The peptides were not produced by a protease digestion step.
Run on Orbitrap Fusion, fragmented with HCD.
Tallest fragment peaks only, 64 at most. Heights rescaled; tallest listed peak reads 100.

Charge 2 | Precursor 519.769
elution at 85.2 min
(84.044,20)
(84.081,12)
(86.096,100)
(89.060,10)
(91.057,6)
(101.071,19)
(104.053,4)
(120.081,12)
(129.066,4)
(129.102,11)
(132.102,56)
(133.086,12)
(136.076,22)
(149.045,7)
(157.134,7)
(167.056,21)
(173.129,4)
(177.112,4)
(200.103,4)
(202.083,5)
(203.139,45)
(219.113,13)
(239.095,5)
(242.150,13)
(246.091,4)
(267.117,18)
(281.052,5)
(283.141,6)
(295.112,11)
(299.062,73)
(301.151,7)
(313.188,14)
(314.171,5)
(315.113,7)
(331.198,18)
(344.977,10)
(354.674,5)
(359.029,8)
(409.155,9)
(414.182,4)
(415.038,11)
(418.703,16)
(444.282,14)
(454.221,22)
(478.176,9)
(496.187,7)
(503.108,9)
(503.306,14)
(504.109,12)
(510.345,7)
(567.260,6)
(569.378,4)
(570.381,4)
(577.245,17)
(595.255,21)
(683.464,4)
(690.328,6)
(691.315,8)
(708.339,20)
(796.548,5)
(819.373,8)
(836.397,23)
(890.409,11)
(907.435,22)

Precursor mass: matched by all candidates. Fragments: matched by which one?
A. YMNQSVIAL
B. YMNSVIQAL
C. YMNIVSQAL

Best fit: B
Matched b and y ions per candidate: 6 for A, 11 for B and 8 for C.

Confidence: 99%
Fragment ions:
y1 132.102
y2 203.139
y3 331.198
y4 444.282
b2 295.112
b3 409.155
b4 496.187
b5 595.255
b6 708.339
b7 836.397
b8 907.435
y3-H2O 313.188
y3-NH3 314.171
b4-H2O 478.176
b5-H2O 577.245
b6-H2O 690.328
b6-NH3 691.315
b7-NH3 819.373
b8-NH3 890.409
a2 267.117
a5 567.260
int(QA) 200.103
int(NS) 202.083
int(IQ) 242.150
int(MN) 246.091
int(NSV-H2O) 283.141
int(NSV) 301.151
immonium Q-NH3 84.044
immonium L/I 86.096
immonium Q 101.071
immonium M 104.053
immonium Y 136.076